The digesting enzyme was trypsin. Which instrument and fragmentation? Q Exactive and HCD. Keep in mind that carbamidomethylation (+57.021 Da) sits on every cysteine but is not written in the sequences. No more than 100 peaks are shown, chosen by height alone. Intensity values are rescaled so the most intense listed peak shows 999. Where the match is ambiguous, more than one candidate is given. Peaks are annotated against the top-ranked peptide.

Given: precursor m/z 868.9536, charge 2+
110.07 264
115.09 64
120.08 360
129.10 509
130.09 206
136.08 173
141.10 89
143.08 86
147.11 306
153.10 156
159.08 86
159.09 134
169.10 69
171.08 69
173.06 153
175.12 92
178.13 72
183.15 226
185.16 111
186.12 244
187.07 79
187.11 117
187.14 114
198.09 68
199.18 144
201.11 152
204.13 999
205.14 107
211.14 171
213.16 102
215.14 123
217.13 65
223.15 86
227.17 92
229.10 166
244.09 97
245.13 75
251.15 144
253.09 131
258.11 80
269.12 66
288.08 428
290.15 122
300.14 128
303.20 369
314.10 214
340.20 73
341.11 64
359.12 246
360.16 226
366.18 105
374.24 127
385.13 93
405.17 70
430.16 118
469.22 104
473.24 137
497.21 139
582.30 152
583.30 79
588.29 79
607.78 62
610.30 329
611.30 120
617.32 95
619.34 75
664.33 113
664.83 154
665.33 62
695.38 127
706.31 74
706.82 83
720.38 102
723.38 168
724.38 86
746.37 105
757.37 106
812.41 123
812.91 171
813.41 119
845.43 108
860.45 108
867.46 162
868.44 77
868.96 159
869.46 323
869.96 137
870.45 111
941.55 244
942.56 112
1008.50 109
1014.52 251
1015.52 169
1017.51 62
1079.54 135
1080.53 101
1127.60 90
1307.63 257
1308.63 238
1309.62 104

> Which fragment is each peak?
y1 +K = 147.11, y2 +G = 204.13, y3 +V = 303.20, y4 +A = 374.24, y7 +GST = 619.34, y8 +T = 720.38, y10 +FF = 1014.52, y11 +L = 1127.60, y15^2 = 812.41, b2 +LP = 211.14, b4 +FD = 473.24, b5 +H = 610.30, b6 +L = 723.38, b8 +FF = 1017.51, b10^2 +TG = 588.29, y1-H2O = 129.10, y1-NH3 = 130.09, y2-H2O = 186.12, y2-NH3 = 187.11, b3-H2O = 340.20, a2 = 183.15, a5 = 582.30, a6 = 695.38, precursor-NH3^2 = 860.45, internal PFD = 360.16, internal DHL = 366.18, internal PFDH = 497.21, internal PFDHLF = 757.37, immonium H = 110.07, immonium F = 120.08, y2 isotope = 205.14, a5 isotope = 583.30, b5 isotope = 611.30, b6 isotope = 724.38, y15^2 isotope = 812.91, y15^2 2nd isotope = 813.41, y10 isotope = 1015.52

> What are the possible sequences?
LPFDHLFFTGSTAVGK (almost certain)

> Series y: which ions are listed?
y1, y2, y3, y4, y7, y8, y10, y11 and y15.

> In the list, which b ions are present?
b2, b4, b5, b6, b8 and b10.